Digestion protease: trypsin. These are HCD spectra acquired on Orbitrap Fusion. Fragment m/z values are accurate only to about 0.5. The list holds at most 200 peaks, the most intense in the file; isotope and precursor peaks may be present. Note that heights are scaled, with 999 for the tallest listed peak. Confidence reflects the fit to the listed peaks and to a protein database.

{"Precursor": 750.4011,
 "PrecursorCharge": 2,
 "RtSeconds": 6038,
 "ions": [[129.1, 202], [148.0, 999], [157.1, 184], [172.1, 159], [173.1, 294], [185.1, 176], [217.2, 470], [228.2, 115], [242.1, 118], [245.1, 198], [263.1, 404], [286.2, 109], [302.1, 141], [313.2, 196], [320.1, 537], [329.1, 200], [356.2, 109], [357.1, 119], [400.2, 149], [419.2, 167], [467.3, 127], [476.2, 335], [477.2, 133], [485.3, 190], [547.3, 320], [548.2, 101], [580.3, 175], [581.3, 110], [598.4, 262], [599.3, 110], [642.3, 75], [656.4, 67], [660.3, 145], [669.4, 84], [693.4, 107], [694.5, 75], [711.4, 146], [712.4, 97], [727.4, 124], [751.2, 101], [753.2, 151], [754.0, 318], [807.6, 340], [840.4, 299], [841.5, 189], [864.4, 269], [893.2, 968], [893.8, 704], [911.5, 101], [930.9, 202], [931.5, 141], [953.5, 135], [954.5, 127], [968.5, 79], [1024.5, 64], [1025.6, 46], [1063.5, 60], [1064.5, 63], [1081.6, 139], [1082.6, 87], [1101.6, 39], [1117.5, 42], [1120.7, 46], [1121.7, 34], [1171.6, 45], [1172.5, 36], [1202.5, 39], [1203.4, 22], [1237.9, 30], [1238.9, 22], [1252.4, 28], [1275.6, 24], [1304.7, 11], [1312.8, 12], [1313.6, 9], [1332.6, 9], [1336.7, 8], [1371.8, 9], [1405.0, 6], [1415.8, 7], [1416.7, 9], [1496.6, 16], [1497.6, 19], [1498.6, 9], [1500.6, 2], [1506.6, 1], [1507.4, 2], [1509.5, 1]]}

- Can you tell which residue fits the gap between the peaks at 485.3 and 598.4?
  Measured gap 113.1 versus residue mass 113.1: a match to leucine or isoleucine (L/I).

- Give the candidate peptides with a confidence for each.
  LATAQLLEIAGVGDE, probability 99%

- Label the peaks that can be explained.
  148.0	y1
263.1	y2
320.1	y3
419.2	y4
476.2	y5
547.3	y6
660.3	y7
185.1	b2
286.2	b3
357.1	b4
485.3	b5
598.4	b6
711.4	b7
840.4	b8
953.5	b9
1024.5	b10
1081.6	b11
245.1	y2-H2O
302.1	y3-H2O
642.3	y7-H2O
467.3	b5-H2O
580.3	b6-H2O
693.4	b7-H2O
1063.5	b11-H2O
1064.5	b11-NH3
157.1	a2
329.1	a4
477.2	y5 13C
548.2	y6 13C
599.3	b6 13C
841.5	b8 13C
1025.6	b10 13C
1082.6	b11 13C